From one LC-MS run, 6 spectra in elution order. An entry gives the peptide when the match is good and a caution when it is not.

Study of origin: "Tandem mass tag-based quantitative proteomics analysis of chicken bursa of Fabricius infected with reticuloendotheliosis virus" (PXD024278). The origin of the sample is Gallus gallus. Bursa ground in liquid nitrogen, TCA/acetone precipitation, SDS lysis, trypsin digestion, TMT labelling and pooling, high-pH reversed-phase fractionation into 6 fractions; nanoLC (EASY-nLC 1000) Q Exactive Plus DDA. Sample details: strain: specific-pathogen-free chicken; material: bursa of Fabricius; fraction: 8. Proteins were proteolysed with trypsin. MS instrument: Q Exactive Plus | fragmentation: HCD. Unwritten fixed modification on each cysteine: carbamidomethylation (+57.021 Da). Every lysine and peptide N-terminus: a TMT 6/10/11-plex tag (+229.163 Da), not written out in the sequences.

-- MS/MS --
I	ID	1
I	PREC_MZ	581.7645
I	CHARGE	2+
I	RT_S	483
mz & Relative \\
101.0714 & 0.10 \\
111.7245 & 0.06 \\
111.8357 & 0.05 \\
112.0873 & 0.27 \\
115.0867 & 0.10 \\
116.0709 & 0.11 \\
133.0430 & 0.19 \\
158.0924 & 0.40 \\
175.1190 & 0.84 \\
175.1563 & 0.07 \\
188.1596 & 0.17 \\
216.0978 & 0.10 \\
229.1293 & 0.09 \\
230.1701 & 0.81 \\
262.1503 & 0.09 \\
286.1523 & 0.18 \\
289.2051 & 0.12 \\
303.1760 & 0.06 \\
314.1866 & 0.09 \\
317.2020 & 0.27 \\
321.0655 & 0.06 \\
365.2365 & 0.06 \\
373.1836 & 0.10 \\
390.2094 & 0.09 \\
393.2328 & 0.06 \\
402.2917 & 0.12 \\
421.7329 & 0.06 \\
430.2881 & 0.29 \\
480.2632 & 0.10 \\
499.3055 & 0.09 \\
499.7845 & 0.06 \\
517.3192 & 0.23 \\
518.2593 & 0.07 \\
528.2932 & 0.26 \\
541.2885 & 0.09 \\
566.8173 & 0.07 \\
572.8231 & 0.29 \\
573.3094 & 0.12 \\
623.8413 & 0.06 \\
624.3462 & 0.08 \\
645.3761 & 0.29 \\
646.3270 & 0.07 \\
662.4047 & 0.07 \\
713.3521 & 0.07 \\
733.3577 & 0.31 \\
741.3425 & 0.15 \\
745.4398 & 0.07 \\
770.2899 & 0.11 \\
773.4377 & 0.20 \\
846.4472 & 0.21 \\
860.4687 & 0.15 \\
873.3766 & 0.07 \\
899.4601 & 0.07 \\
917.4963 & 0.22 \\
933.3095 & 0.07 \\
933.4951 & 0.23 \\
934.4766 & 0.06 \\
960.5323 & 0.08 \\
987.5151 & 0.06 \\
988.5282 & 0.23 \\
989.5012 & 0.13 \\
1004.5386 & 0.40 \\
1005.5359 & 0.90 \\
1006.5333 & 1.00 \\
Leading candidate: YSTCCSR (0.75); alternatively other (0.25)
Peak assignments: 112.0873 is immonium R-NH3; 133.0430 is immonium C(cam); 158.0924 is y1-NH3+; 175.1190 is y1+; 230.1701 is cleaved tag; 262.1503 is y2+; 365.2365 is a1+; 393.2328 is b1+; 480.2632 is b2+; 713.3521 is a4+; 741.3425 is b4+; 770.2899 is y6+

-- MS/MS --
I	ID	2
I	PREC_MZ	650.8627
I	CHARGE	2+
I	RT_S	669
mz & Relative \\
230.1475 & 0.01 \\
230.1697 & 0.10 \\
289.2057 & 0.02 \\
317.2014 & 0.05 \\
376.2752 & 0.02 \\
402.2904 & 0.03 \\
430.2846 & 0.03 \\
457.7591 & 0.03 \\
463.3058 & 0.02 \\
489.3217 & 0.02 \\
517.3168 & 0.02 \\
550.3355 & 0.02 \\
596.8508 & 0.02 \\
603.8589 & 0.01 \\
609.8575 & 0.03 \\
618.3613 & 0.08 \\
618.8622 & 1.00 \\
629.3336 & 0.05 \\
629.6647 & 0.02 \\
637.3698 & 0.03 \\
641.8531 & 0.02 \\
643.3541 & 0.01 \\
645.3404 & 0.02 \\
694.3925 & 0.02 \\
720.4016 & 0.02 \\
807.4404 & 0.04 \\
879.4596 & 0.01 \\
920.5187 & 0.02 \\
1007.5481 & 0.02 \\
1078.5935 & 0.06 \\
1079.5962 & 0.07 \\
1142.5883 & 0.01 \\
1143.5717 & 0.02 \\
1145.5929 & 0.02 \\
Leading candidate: SISM[+15.9949]SSSK (0.90)
Taxon: Gallus gallus | Stretches of unproven order: none
Peak assignments: 230.1697 is cleaved tag; 289.2057 is a1+; 317.2014 is b1+; 376.2752 is y1+; 402.2904 is a2+; 430.2846 is b2+; 463.3058 is y2+; 489.3217 is a3+; 517.3168 is b3+; 550.3355 is y3+; 618.8622 is precursor-CH4SO++; 637.3698 is y4+; 641.8531 is precursor-H2O++; 720.4016 is y5-CH4SO+; 807.4404 is y6-CH4SO+; 920.5187 is y7-CH4SO+

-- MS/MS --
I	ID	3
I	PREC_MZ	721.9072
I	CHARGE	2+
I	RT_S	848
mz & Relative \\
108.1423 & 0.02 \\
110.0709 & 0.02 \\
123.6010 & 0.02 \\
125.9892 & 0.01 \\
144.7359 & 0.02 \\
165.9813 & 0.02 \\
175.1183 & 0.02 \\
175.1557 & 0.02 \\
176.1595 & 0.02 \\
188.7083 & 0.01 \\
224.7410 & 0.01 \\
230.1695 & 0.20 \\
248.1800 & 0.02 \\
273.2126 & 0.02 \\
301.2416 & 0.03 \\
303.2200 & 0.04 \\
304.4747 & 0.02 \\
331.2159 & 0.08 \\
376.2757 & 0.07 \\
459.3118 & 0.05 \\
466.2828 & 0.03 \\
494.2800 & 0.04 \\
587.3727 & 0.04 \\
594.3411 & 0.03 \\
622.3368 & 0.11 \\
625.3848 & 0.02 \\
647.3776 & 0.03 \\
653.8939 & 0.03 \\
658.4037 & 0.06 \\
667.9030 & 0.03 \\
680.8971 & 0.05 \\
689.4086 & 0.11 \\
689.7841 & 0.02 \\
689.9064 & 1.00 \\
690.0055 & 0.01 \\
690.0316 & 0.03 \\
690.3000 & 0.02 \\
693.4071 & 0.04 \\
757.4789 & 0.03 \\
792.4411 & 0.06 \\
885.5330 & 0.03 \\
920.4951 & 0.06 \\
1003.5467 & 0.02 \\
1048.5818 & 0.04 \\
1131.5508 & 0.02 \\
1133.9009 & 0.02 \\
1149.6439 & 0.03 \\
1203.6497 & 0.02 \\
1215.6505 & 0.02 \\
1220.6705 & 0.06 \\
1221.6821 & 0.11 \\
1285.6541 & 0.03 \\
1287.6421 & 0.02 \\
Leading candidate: TYQVAQM[+15.9949]K (0.85); alternatively other (0.15)
Taxon: Gallus gallus | Stretches of unproven order: V4-A5
Peak assignments: 230.1695 is cleaved tag; 303.2200 is a1+; 331.2159 is b1+; 376.2757 is y1+; 459.3118 is y2-CH4SO+; 466.2828 is a2+; 494.2800 is b2+; 587.3727 is y3-CH4SO+; 594.3411 is a3+; 622.3368 is b3+; 658.4037 is y4-CH4SO+; 689.9064 is precursor-CH4SO++; 792.4411 is b5+; 885.5330 is y6-CH4SO+; 920.4951 is b6+

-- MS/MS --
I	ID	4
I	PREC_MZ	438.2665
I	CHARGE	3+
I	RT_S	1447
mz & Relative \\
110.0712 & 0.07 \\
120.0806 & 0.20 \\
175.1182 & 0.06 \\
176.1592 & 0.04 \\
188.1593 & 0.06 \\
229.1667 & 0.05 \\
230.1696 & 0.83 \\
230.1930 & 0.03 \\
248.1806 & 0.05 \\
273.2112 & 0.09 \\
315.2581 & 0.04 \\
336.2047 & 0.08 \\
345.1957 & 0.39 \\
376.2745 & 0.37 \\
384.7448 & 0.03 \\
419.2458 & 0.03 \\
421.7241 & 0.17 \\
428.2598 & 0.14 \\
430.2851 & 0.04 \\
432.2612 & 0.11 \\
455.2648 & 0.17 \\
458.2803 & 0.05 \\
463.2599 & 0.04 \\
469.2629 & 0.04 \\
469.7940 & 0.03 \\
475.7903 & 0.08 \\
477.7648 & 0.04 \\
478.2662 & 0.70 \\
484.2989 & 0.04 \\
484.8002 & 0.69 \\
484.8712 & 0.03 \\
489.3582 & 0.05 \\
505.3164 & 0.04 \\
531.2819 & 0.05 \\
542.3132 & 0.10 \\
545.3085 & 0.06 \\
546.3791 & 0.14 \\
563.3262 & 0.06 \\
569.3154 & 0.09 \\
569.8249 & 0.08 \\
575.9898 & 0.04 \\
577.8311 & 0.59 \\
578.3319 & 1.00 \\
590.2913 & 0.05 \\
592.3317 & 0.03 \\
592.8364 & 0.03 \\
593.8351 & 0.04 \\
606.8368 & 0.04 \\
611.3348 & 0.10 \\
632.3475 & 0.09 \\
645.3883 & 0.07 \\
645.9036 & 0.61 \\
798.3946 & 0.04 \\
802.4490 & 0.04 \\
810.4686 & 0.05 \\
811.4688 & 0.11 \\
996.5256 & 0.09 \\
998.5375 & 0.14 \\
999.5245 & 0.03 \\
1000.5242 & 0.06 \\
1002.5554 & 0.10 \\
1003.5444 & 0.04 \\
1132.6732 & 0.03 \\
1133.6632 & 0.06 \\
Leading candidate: ISSYSGIK (0.40); alternatively other (0.60)
Peak assignments: 230.1696 is cleaved tag; 315.2581 is a1+; 376.2745 is y1+; 430.2851 is b2+; 432.2612 is precursor-H2O+++; 489.3582 is y2+; 546.3791 is y3+

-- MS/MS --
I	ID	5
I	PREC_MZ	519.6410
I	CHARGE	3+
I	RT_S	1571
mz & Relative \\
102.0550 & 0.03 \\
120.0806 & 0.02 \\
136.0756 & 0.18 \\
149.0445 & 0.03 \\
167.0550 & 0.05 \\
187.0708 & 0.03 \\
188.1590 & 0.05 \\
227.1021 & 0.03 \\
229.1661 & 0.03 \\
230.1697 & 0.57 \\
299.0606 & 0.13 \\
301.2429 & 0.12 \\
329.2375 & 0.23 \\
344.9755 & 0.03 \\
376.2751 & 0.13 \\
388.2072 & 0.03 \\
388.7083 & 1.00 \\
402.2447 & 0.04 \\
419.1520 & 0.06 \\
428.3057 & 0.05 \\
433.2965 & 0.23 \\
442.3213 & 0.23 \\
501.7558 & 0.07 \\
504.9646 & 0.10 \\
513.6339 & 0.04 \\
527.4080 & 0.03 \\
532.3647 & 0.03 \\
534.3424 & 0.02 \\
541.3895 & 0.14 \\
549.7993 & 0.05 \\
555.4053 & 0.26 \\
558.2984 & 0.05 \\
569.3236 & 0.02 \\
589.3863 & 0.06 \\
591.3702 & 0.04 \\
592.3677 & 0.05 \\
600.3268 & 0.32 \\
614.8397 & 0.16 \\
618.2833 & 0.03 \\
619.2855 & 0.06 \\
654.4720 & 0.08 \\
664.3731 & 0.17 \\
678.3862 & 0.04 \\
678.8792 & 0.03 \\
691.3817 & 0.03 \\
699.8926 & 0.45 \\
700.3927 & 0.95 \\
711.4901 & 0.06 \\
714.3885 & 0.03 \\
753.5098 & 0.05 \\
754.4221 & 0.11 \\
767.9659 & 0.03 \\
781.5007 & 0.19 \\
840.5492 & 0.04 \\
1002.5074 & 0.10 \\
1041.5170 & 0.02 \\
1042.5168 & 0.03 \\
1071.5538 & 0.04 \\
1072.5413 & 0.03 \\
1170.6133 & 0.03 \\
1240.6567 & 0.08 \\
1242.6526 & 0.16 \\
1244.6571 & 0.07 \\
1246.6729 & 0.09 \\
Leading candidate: unassigned

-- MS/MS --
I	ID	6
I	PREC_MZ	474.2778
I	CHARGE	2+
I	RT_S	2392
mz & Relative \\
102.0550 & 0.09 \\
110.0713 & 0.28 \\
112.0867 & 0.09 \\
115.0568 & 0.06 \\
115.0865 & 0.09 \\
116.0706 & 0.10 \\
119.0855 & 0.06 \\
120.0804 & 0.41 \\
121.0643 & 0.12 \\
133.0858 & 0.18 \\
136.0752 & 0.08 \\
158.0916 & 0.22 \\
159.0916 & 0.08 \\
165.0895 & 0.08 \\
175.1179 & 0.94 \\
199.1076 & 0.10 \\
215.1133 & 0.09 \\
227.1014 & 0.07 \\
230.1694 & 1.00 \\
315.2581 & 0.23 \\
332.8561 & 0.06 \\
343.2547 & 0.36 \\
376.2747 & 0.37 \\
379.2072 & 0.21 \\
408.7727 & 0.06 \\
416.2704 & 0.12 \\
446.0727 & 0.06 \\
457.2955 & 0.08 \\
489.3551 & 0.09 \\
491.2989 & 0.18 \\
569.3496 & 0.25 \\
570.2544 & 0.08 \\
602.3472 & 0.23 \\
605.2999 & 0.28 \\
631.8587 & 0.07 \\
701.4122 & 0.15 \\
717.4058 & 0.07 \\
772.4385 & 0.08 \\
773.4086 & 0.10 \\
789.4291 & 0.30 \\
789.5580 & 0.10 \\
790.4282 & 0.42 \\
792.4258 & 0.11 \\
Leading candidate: unassigned